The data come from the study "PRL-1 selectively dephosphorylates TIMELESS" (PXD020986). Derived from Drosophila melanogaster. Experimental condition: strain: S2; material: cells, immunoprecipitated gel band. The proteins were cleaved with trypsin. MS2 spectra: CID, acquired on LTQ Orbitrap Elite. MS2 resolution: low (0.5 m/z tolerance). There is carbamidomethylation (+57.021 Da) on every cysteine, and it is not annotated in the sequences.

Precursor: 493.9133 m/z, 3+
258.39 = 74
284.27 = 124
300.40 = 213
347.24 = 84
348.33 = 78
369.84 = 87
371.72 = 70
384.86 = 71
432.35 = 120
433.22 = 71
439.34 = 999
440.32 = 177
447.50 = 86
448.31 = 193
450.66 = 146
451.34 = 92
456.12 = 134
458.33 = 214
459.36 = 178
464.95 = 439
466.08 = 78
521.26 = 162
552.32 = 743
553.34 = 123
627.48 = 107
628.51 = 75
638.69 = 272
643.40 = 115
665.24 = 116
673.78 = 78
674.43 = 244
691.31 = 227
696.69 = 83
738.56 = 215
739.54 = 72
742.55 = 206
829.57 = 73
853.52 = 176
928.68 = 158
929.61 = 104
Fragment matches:
- y5++, 369.84
- b6++, 371.72
- y3, 439.34
- y3 iso1, 440.32
- b7++, 464.95
- b8++, 521.26
- y4, 552.32
- y4 iso1, 553.34
- b5, 627.48
- y10++, 691.31
- y5, 738.56
- y5 iso1, 739.54
- b6, 742.55
- y6, 853.52
- b7, 928.68
- b7 iso1, 929.61
Leading candidate: VNHYIDWIYEK
Est. probability: 0.99
Alternative assignments: none found
Mods: none; Chemical formula: C71H98N16O19; Monoisotopic mass: 1478.7194 Da; Mass error: -0.9 ppm; Intensity explained: 57%; Backbone bonds with an ion: 5 of 10; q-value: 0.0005; Protein: Tequila, isoform G (teq, Q9VSU2); Measured neutral mass: 1478.718 Da; Order not fixed by the main ion series: N2-I5, Y9-K11